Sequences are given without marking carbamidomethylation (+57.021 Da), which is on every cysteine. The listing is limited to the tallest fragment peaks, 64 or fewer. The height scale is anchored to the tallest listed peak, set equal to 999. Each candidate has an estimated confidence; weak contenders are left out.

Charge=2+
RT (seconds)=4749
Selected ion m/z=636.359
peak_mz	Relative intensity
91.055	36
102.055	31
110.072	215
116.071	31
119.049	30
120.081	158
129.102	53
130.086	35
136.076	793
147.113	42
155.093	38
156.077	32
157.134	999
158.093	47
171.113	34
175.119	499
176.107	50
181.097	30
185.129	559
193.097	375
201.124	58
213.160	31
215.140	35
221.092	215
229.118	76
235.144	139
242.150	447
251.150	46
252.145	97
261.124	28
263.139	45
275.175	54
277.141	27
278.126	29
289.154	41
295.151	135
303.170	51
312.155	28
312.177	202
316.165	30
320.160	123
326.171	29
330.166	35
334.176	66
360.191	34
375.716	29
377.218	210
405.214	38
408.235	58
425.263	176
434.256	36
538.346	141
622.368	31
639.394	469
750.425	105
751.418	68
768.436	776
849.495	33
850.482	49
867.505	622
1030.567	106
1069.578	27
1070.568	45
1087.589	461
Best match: ALGYVETLLHR
Posterior probability: 0.99
Formula: C58H94N16O16; Matched intensity: 89%; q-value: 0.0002; Precursor neutral mass: 1270.703 Da; Order not fixed by the main ion series: A1-L2
Ions assigned: imm. E (102.055), imm. H (110.072), imm. Y (136.076), a(2) (157.134), y(1)-NH3 (158.093), internal LG (171.113), y(1) (175.119), b(2) (185.129), internal GY-CO (193.097), internal VE-CO (201.124), internal TL (215.140), internal GY (221.092), internal VE (229.118), internal YV-CO (235.144), b(3) (242.150), internal LH (251.150), internal YV (263.139), y(2)-NH3 (295.151), internal VET-H2O (312.155), y(2) (312.177), internal GYV (320.160), internal VET (330.166), internal LGY (334.176), y(6)-H2O^2 (375.716), a(4) (377.218), b(4) (405.214), y(3)-NH3 (408.235), y(3) (425.263), y(7)^2 (434.256), y(4) (538.346), y(5)-NH3 (622.368), y(5) (639.394), y(6)-H2O (750.425), y(6) (768.436), y(7)-H2O (849.495), y(7)-NH3 (850.482), y(7) (867.505), y(8) (1030.567), y(9)-H2O (1069.578), y(9)-NH3 (1070.568), y(9) (1087.589)

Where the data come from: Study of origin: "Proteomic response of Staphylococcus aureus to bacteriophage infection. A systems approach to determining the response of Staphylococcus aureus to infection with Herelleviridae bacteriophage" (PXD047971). Sample from Staphylococcus aureus. Cells were lysed with lysostaphin and deoxycholate, reduced with TCEP, alkylated with chloroacetamide, precipitated with chloroform-methanol, digested with trypsin and desalted on C18. Analysis was by nanoLC reversed-phase C18 on a Q Exactive HF-X with nano-ESI. Sample conditions: strain: SA191REV (sequence type 239); material: cells; medium: LB. The digest was prepared with trypsin.